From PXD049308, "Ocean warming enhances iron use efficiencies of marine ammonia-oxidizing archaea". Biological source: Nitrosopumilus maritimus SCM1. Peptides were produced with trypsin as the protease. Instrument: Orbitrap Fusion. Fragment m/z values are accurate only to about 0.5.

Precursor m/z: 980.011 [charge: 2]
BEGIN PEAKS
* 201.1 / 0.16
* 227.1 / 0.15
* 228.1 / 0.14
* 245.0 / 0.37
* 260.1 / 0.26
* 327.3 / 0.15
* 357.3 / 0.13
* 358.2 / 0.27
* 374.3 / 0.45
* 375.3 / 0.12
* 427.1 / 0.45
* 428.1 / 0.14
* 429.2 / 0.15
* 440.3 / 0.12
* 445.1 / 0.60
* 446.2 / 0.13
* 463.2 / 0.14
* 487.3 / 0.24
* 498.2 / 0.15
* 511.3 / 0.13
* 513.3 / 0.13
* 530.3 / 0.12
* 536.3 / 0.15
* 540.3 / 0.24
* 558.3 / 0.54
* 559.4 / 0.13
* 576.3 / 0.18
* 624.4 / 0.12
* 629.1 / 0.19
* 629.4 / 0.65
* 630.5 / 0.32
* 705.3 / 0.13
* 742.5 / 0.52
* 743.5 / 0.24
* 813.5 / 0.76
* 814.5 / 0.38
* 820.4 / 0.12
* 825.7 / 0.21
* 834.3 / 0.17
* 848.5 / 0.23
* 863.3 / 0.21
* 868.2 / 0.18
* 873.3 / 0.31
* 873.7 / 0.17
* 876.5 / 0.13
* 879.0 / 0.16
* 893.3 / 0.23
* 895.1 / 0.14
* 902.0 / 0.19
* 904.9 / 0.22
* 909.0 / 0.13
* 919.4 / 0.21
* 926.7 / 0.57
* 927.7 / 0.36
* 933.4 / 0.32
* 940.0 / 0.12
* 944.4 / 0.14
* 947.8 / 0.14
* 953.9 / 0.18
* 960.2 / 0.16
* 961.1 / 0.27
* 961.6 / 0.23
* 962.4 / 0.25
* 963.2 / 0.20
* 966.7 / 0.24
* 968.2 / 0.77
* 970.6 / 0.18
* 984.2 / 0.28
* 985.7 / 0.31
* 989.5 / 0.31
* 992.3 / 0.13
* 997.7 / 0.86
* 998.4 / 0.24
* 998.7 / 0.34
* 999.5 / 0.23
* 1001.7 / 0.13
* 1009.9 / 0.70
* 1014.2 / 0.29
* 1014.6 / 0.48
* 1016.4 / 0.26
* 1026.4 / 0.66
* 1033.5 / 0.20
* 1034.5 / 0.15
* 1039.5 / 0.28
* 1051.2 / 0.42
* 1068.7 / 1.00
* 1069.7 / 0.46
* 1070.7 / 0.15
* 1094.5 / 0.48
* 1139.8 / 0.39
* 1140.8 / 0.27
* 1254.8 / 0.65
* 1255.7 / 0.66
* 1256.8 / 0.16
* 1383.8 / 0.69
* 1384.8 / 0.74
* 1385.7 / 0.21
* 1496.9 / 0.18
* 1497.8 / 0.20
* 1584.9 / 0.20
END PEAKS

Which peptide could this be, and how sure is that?
#1 EDMSLEDAAALAIAAINLK - 99%

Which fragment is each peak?
b2-18: 227.1
b2: 245.0
y2: 260.1
b3-18: 358.2
y3: 374.3
y3 isotope: 375.3
b4-18: 445.1
b4-18 isotope: 446.2
b4: 463.2
y4: 487.3
y5: 558.3
y5 isotope: 559.4
b5: 576.3
y6: 629.4
y6 isotope: 630.5
b6: 705.3
y7: 742.5
y7 isotope: 743.5
y8: 813.5
y8 isotope: 814.5
b7: 820.4
b8-18: 873.3
y9: 926.7
y9 isotope: 927.7
b9-18: 944.4
b9: 962.4
y10: 997.7
b10: 1033.5
b10 isotope: 1034.5
y11: 1068.7
y11 isotope: 1069.7
y12: 1139.8
y12 isotope: 1140.8
y13: 1254.8
y14: 1383.8
y14 isotope: 1384.8
y15: 1496.9
y15 isotope: 1497.8

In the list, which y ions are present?
y2, y3, y4, y5, y6, y7, y8, y9, y10, y11, y12, y13, y14 and y15.